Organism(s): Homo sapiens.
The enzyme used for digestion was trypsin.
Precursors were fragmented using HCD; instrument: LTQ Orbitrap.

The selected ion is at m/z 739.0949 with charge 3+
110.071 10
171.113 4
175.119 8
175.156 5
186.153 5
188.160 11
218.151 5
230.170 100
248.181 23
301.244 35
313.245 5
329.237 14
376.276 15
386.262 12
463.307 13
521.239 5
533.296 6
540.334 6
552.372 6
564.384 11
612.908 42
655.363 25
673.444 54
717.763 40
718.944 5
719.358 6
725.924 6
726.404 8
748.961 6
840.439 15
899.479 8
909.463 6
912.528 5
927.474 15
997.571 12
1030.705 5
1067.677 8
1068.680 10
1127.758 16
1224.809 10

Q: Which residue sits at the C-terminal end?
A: K, that is, lysine.

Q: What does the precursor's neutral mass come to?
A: Take the m/z, subtract 1.00728, multiply what remains by 3, and you get 2214.263 Da.

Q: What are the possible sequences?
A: (+229.16)-VGM(+15.99)ADANSPPK(+229.16)PLSK(+229.16) (99%)

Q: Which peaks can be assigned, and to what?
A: 230.170 intact tag | 301.244 a1 | 329.237 b1 | 376.276 y1 | 386.262 b2 | 463.307 y2 | 533.296 b3 | 540.334 b4-64 | 552.372 int PPK(+229.16) | 564.384 y6(2+) | 612.908 y7(2+) | 655.363 b5-64 | 673.444 y4 | 717.763 p-64(3+) | 719.358 b5 | 748.961 y10(2+) | 840.439 b7-64 | 927.474 b8-64 | 1030.705 y5 | 1127.758 y6 | 1224.809 y7

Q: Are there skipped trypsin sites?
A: None present.

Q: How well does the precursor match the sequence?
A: The theoretical value, m/z 739.0956, yields a relative error of -1.0 ppm.

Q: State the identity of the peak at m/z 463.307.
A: The annotation at m/z 463.307 is y2, which stands for the last 2 residues (SK), charge 1+.

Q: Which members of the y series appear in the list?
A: y1, y2, y4, y5, y6, y7 and y10.